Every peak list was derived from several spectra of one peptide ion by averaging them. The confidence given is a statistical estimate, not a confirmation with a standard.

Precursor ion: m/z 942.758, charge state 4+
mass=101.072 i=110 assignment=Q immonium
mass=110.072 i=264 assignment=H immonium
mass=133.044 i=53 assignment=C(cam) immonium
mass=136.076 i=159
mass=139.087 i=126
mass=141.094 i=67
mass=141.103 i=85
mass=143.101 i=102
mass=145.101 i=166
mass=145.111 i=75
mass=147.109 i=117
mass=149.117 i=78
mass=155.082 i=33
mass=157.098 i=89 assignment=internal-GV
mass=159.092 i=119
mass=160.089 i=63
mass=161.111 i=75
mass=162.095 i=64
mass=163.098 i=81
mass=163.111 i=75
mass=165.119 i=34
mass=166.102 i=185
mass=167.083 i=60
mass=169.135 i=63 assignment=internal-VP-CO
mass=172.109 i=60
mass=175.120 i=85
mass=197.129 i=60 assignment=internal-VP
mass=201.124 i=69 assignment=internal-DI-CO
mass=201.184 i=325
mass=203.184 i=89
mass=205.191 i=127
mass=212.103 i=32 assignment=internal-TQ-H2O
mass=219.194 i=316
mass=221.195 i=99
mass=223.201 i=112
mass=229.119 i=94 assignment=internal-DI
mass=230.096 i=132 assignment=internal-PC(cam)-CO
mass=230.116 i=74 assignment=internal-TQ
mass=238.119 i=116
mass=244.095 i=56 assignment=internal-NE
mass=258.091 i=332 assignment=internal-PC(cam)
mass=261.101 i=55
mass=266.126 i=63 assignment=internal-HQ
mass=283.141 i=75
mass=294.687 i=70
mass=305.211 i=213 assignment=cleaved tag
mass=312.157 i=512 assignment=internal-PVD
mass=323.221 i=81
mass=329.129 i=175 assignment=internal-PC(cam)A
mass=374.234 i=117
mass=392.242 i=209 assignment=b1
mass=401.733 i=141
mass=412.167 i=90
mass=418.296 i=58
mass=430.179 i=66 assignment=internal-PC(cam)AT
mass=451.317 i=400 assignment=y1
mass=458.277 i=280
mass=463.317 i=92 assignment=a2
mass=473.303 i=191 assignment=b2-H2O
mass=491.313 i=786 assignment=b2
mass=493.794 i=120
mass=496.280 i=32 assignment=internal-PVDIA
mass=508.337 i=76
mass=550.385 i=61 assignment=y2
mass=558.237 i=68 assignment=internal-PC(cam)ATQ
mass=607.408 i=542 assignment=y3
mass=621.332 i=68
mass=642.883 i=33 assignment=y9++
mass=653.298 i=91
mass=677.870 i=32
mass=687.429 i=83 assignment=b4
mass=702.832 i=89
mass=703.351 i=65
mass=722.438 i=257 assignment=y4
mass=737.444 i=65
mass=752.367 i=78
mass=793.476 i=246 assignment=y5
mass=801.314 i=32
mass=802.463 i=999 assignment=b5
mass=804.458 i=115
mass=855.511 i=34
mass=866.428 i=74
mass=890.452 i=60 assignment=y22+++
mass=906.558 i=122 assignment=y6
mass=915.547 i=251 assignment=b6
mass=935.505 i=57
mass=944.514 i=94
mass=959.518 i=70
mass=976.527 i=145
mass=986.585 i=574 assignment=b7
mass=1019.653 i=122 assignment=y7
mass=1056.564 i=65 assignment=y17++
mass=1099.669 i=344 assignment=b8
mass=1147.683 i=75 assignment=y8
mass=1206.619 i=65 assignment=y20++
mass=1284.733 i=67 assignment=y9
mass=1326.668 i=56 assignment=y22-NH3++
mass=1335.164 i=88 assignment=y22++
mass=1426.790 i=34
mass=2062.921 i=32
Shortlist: {"(itraq8)-SVPVDIALPC(cam)ATQNELDVDAAHQLIAN(deam)GVK(itraq8)": "99%"}
Modifications: an iTRAQ 8-plex tag on the N-terminus, carbamidomethylation on C10, deamidation on N27 and an iTRAQ 8-plex tag on K30; Formula: C150[13C]14H271N43[15N]2O53S; Bonds covered: 18 of 29; Order not fixed by the main ion series: P3-V4, P9-C10, A11-Q13, N14-A21

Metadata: This one is from Escherichia coli. The peptide ions were fragmented by HCD.